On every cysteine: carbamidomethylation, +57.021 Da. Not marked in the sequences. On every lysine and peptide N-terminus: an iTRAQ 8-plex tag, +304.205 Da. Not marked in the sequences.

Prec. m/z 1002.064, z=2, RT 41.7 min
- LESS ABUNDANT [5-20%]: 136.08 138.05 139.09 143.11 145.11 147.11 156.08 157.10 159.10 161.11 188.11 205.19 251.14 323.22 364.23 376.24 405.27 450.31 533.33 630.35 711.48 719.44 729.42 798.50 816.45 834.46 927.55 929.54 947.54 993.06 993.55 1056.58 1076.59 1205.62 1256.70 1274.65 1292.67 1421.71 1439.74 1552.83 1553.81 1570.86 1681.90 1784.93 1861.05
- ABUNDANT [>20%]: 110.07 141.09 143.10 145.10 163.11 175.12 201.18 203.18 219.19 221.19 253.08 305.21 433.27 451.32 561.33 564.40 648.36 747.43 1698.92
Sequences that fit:
1) QQSVSLEESFIK (near certain, 99%)
Modified residues: only the fixed ones
Elemental formula: C75[13C]14H147N21[15N]2O28
Bond coverage: 11 of 11
Organism: Penaeus vannamei
Neutral mass: 2002.113 Da
Order not shown by the fragments: none
Fragment assignments: a1 = 405.27, b1 = 433.27, y1 = 451.32, a2 = 533.33, b2 = 561.33, y2 = 564.40, b3-H2O = 630.35, b3 = 648.36, y3 = 711.48, a4 = 719.44, b4-H2O = 729.42, b4 = 747.43, y4 = 798.50, b5-H2O = 816.45, b5 = 834.46, y5 = 927.55, b6-H2O = 929.54, b6 = 947.54, precursor-H2O++ = 993.06, precursor-NH3++ = 993.55, y6 = 1056.58, b7 = 1076.59, b8 = 1205.62, y8 = 1256.70, b9-H2O = 1274.65, b9 = 1292.67, b10-H2O = 1421.71, b10 = 1439.74, b11 = 1552.83, y11-NH3 = 1553.81, y11 = 1570.86

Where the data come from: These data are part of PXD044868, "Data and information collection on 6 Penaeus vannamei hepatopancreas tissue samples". The material is from Penaeus vannamei. Sample conditions: material: hepatopancreas; treatment: white spot syndrome virus infection; time: 12 h post infection. Enzymatic digestion was performed using trypsin. Spectra from Q Exactive HF.